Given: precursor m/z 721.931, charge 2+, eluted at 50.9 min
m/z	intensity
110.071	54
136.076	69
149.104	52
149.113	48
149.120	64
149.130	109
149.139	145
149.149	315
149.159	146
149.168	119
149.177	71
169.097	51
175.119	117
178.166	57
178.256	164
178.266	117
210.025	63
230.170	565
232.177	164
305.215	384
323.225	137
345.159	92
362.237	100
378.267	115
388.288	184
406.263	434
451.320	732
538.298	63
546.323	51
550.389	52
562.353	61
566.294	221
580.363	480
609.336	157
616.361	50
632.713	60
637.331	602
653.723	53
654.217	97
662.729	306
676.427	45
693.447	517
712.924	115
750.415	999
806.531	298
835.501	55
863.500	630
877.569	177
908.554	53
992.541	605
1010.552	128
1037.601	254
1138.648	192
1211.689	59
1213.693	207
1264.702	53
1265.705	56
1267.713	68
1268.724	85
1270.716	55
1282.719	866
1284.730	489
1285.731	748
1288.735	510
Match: [TMTpro]-TC[Carbamidomethyl]ALLEK[TMTpro] [very high, 99%]
Calculated mass: 1441.8460 Da; Matched intensity: 50%; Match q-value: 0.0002; Protein's organism: Mus musculus
Labelled peaks: 305.215: tag ion | 345.159: internal C[Carbamidomethyl]AL | 378.267: a1 | 406.263: b1 | 451.320: y1 | 538.298: a2 | 562.353: y2-H2O | 566.294: b2 | 580.363: y2 | 609.336: a3 | 637.331: b3 | 676.427: y3-NH3 | 693.447: y3 | 712.924: p-H2O²⁺ | 750.415: b4 | 806.531: y4 | 835.501: a5 | 863.500: b5 | 877.569: y5 | 992.541: b6 | 1037.601: y6

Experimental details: Organism: Mus musculus. Sample conditions: material: heart. The protease here was trypsin. The spectra come from Orbitrap Fusion Lumos, and fragmentation was by HCD.